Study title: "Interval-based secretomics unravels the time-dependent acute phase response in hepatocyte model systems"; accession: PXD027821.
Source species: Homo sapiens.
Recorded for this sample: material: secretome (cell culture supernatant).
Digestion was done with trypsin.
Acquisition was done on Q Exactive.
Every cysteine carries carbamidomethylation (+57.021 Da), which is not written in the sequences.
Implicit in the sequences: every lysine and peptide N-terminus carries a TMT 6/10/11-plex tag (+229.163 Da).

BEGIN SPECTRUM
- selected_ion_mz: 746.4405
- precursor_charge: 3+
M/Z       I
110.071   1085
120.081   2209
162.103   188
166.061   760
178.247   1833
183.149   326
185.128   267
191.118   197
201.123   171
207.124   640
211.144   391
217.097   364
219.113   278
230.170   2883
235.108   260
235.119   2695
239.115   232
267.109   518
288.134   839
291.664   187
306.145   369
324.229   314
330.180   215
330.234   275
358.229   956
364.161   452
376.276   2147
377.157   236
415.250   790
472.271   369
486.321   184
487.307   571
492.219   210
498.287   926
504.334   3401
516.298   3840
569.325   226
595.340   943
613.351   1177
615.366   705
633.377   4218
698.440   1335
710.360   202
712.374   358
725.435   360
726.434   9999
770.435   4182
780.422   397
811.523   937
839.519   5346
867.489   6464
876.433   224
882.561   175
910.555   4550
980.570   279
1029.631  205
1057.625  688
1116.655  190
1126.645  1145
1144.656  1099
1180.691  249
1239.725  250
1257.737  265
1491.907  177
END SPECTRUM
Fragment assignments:
- 110.071: imm H
- 120.081: imm F
- 183.149: int. PL-CO
- 185.128: int. IA
- 191.118: int. AF-CO
- 201.123: int. SL
- 207.124: int. PH-CO
- 211.144: int. PL
- 217.097: int. FS-H2O
- 219.113: int. AF
- 230.170: tag ion
- 235.108: int. FS
- 235.119: int. PH
- 239.115: int. HE-CO
- 267.109: int. HE
- 288.134: int. AFS-H2O
- 306.145: int. AFS
- 324.229: int. PLI
- 330.234: a1+
- 358.229: b1+
- 364.161: int. PHE
- 376.276: y1+
- 415.250: b2+
- 486.321: y2-H2O+
- 487.307: y2-NH3+
- 492.219: int. PHEQ
- 498.287: b3-H2O+
- 504.334: y2+
- 516.298: b3+
- 595.340: b4-H2O+
- 613.351: b4+
- 615.366: y3-H2O+
- 633.377: y3+
- 698.440: a5+
- 726.434: b5+
- 770.435: y4+
- 811.523: a6+
- 839.519: b6+
- 867.489: y5+
- 882.561: a7+
- 910.555: b7+
- 980.570: y6+
- 1029.631: a8+
- 1057.625: b8+
- 1116.655: a9+
- 1126.645: b9-H2O+
- 1144.656: b9+
- 1180.691: y8+
- 1239.725: b10-H2O+
- 1257.737: b10+
Interpretation: QGTPLIAFSLLPHEQK - 0.99
Formula: C98[13C]8H171N23[15N]2O27; Calculated mass: 2236.2985 Da; Backbone bonds with an ion: 15 of 15; Precursor neutral mass: 2236.300 Da; Residues whose order the peaks leave open: none